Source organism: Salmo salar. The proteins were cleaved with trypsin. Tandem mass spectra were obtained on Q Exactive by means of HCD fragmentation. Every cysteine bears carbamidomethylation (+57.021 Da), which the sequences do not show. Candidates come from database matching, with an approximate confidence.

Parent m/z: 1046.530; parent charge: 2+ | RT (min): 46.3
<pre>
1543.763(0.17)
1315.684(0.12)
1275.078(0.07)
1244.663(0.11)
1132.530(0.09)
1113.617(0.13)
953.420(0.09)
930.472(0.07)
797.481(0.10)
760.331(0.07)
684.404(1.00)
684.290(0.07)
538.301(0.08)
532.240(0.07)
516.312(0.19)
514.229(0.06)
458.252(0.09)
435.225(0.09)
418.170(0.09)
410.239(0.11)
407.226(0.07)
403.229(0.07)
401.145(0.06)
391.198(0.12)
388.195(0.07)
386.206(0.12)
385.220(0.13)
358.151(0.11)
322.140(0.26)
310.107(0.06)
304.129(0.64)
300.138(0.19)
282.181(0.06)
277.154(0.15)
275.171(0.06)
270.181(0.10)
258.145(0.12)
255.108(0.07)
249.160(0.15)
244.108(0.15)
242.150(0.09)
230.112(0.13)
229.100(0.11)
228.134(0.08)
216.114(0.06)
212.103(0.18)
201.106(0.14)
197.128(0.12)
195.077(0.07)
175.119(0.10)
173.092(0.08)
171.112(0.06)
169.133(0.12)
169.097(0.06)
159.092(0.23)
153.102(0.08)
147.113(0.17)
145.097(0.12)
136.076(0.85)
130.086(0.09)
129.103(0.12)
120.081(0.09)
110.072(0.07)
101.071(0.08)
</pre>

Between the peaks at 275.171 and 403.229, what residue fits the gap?
Peak-to-peak difference 128.058; matches glutamine (Q), residue mass 128.059.

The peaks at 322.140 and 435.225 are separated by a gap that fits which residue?
Taking the difference yields 113.085, in agreement with leucine or isoleucine (L/I), residue mass 113.084.

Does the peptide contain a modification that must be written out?
Negative.

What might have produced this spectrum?
GTYLNPMAMSQTLPALQQK 99%

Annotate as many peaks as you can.
101.071  imm(Q)
129.103  y1-H2O
130.086  y1-NH3
136.076  imm(Y)
147.113  y1
169.097  int. PA
201.106  int. PM-CO
212.103  int. NP
228.134  int. LN
229.100  int. PM
230.112  int. QT
242.150  int. LQ
249.160  int. YL-CO
258.145  y2-NH3
275.171  y2
277.154  int. YL
282.181  int. LPA
300.138  int. PMA
304.129  b3-H2O
322.140  b3
385.220  y3-H2O
386.206  y3-NH3
391.198  int. YLN
403.229  y3
407.226  a4
410.239  int. PALQ
435.225  b4
516.312  y4
532.240  b5-NH3
684.404  y6
760.331  b7-NH3
797.481  y7
1113.617  y10
1244.663  y11
1315.684  y12

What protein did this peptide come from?
Transcobalamin-2 (TCO2, B5X3C2), residues 274 to 292.

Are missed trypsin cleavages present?
No missed sites.